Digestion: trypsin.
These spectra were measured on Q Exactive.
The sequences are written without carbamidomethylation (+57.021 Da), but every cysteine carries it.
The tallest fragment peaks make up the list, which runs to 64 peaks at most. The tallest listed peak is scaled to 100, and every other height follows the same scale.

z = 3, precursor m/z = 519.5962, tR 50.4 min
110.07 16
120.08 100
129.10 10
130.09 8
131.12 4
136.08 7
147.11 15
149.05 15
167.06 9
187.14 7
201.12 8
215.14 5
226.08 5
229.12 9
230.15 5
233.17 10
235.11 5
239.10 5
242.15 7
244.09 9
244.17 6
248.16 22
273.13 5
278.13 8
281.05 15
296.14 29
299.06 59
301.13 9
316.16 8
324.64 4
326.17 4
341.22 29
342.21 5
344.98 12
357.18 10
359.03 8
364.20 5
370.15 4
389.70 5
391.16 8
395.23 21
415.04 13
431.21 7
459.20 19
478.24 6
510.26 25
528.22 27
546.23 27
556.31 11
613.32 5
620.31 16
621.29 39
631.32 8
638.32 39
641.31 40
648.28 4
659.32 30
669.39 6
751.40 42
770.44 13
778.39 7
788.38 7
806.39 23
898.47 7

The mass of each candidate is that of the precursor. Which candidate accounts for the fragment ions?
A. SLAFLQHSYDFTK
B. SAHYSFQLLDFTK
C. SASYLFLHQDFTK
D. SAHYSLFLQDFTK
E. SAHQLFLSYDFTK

D, peptide SAHYSLFLQDFTK.

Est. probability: 0.99
Assignments:
  147.11 y1
  248.16 y2
  395.23 y3
  510.26 y4
  638.32 y5
  751.40 y6
  898.47 y7
  631.32 y10 2+
  296.14 b3
  459.20 b4
  546.23 b5
  659.32 b6
  806.39 b7
  129.10 y1-H2O
  130.09 y1-NH3
  230.15 y2-H2O
  620.31 y5-H2O
  621.29 y5-NH3
  278.13 b3-H2O
  528.22 b5-H2O
  641.31 b6-H2O
  788.38 b7-H2O
  431.21 a4
  778.39 a7
  201.12 internal SL
  242.15 internal LQ
  244.09 internal QD
  273.13 internal HY-CO
  301.13 internal HY
  357.18 internal LQD
  391.16 internal QDF
  110.07 H immonium
  120.08 F immonium
  136.08 Y immonium